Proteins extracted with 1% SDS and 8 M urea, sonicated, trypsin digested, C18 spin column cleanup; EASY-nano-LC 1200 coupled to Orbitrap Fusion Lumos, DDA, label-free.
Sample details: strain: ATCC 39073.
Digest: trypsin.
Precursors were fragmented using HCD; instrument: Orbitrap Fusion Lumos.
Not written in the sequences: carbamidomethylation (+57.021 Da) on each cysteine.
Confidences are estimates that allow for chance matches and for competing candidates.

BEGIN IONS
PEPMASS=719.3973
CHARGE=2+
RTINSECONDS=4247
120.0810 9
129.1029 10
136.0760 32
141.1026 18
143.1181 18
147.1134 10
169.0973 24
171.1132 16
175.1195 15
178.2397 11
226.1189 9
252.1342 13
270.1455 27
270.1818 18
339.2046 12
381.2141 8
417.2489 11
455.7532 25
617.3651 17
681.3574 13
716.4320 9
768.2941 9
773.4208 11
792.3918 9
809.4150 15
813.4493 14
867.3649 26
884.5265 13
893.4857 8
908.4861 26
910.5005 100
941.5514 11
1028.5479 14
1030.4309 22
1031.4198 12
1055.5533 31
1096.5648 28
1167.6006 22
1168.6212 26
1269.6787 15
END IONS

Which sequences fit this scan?
* PATLFVQTAQSFK (prob. 90%)

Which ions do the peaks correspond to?
120.0810	imm(F)
129.1029	y1-H2O+
141.1026	a2+
147.1134	y1+
169.0973	b2+
252.1342	b3-H2O+
270.1455	b3+
381.2141	y3+
681.3574	y6+
792.3918	y7-NH3+
809.4150	y7+
908.4861	y8+
1055.5533	y9+
1269.6787	y11+

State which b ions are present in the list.
b2 and b3.

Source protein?
Phosphocarrier protein HPr (Moth_0015, Q2RMI4), residues 18 to 30.

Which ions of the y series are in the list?
y1, y3, y6, y7, y8, y9 and y11.